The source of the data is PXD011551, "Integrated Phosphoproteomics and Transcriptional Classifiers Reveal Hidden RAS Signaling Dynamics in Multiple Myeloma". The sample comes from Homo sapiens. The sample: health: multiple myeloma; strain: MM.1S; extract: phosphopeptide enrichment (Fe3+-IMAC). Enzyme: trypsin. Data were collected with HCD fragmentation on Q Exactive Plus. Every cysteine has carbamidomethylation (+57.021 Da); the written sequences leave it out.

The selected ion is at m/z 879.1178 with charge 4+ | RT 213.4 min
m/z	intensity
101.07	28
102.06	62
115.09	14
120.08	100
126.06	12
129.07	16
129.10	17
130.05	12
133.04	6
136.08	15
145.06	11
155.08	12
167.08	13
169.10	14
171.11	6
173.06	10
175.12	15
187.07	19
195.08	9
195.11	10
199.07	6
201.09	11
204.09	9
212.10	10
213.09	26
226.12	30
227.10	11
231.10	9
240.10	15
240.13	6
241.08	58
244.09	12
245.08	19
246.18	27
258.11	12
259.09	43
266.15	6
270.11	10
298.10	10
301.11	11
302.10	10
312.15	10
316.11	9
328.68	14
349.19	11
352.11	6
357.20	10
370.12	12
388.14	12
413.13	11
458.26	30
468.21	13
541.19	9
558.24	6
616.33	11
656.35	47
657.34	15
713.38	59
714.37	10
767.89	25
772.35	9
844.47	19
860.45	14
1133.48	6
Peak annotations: 102.06 immonium E, 120.08 immonium F, 129.10 y1-H2O, 133.04 immonium C(cam), 171.11 b2, 246.18 y2, 312.15 int(PDV), 357.20 y7^2+, 370.12 int(EEE-H2O), 388.14 int(EEE), 458.26 y4, 468.21 int(PSAPD), 558.24 int(PETTE), 616.33 y6, 713.38 y7, 860.45 y8
Interpretation: IGFPETTEEELEEIAS(ph)ENS(ph)DCIFPSAPDVK
Certainty: 0.20
Alternative assignments: IGFPET(ph)TEEELEEIAS(ph)ENSDCIFPSAPDVK, 0.10; IGFPETT(ph)EEELEEIAS(ph)ENSDCIFPSAPDVK, 0.10; IGFPET(ph)TEEELEEIASENS(ph)DCIFPSAPDVK, 0.10; anything else, 0.50
Observed mass: 3512.442 Da